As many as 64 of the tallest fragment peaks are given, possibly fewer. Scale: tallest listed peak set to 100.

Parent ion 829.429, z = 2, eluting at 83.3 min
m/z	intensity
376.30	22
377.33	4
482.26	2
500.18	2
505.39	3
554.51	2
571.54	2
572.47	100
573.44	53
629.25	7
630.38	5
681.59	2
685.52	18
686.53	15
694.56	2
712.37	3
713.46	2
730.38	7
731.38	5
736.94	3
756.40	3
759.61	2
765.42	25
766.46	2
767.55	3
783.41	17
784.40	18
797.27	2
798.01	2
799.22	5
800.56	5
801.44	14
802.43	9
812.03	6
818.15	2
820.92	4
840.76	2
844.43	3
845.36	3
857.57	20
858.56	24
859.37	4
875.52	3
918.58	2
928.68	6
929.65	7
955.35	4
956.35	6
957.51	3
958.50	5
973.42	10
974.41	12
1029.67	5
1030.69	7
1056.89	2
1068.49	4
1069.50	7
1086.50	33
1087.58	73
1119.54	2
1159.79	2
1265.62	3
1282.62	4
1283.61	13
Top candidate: [+42.0106]-SGPTDETAGDLPVK[+229.1629], high
Modifications: acetylation on the N-terminus and a TMT 6/10/11-plex tag on K14; Share of listed intensity explained: 49%; Bond coverage: 7 of 13; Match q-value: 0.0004; From protein: Protein fantom (RPGRIP1L, Q68CZ1); Protein's organism: Homo sapiens; Precursor neutral mass: 1656.843 Da; Order not fixed by the main ion series: S1-E6, P12-V13
Explained peaks: 572.47 is y(3) | 1086.50 is b(11) | 858.56 is b(9) | 376.30 is y(1) | 857.57 is y(6) | 685.52 is y(4) | 783.41 is b(8)-18 | 801.44 is b(8) | 973.42 is b(10) | 802.43 is b(8) M+1 | 629.25 is b(6) | 730.38 is b(7) | 928.68 is y(7) | 800.56 is y(5) | 1029.67 is y(8) | 377.33 is y(1) M+1 | 1068.49 is b(11)-18 | 859.37 is b(9) M+1 | 955.35 is b(10)-18 | 1282.62 is b(13) | 712.37 is b(7)-18 | 482.26 is b(5)-18

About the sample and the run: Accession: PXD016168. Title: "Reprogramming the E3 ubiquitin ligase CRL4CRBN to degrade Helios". Derived from Homo sapiens. Conditions of this sample: run type: fraction series; strain: Jurkat; material: cells; health: T-cell acute lymphoblastic leukemia cell line; time: 4 hours; tmt channels: vehicle (DMSO) x3, ALV1 1 µM, ALV2 1 µM; fraction: 23. Digestion enzyme: trypsin. Instrument: Orbitrap Fusion Lumos (fragmentation by CID). Low-resolution MS/MS; allow 0.5 m/z on fragment masses.